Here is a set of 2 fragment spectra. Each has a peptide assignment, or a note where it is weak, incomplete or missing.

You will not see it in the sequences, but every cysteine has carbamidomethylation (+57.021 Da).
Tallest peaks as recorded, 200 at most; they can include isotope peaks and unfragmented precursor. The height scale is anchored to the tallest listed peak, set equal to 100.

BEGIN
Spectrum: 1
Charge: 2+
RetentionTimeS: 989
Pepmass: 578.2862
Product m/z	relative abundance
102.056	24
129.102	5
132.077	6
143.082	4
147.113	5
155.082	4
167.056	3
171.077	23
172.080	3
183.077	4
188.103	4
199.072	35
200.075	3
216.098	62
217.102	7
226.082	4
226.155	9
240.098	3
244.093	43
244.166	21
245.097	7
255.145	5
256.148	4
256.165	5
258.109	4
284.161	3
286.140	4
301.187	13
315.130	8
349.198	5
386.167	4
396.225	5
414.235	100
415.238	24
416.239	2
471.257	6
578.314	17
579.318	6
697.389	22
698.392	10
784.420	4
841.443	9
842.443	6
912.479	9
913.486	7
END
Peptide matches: no reliable match

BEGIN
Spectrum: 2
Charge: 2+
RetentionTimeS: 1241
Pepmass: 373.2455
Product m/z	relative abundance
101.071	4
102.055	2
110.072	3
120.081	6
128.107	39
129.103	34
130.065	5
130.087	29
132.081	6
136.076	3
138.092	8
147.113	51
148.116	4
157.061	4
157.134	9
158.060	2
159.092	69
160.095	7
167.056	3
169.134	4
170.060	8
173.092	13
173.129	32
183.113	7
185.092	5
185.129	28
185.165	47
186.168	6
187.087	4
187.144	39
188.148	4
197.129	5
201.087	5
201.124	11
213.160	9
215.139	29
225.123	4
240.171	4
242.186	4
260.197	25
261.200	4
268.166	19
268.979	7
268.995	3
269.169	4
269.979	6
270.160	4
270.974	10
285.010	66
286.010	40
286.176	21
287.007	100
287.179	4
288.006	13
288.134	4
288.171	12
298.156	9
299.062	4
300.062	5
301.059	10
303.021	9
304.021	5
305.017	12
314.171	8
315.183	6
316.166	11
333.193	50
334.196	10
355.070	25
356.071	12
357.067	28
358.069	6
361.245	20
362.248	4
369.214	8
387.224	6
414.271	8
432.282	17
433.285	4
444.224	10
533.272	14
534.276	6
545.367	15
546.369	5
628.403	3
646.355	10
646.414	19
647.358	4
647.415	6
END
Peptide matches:
1. VTLATLK 95%
Modifications: none
Molecular formula: C34H64N8O10
Mass error: +2.6 ppm
Stretches of unproven order: none
Fragment assignments: 147.113 -> y(1)+, 260.197 -> y(2)+, 361.245 -> y(3)+, 432.282 -> y(4)+, 545.367 -> y(5)+, 646.414 -> y(6)+, 201.124 -> b(2)+, 129.103 -> y(1)-H2O+, 130.087 -> y(1)-NH3+, 242.186 -> y(2)-H2O+, 414.271 -> y(4)-H2O+, 628.403 -> y(6)-H2O+, 183.113 -> b(2)-H2O+, 173.129 -> a(2)+, 268.166 -> int. TLA-H2O, 286.176 -> int. TLA, 387.224 -> int. TLAT, 148.116 -> y(1)+ 13C, 261.200 -> y(2)+ 13C, 269.169 -> int. TLA-H2O 13C, 287.179 -> int. TLA 13C, 362.248 -> y(3)+ 13C, 433.285 -> y(4)+ 13C, 546.369 -> y(5)+ 13C, 647.415 -> y(6)+ 13C

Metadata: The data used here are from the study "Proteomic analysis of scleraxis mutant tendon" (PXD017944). The material is from Mus musculus. Sample details: material: plantaris tendon; genotype: scleraxis mutant; treatment: mechanical overload; time: 7 days overload; extract: 4 M guanidine-HCl soluble fraction. The sample was digested using trypsin. These spectra were measured on Q Exactive.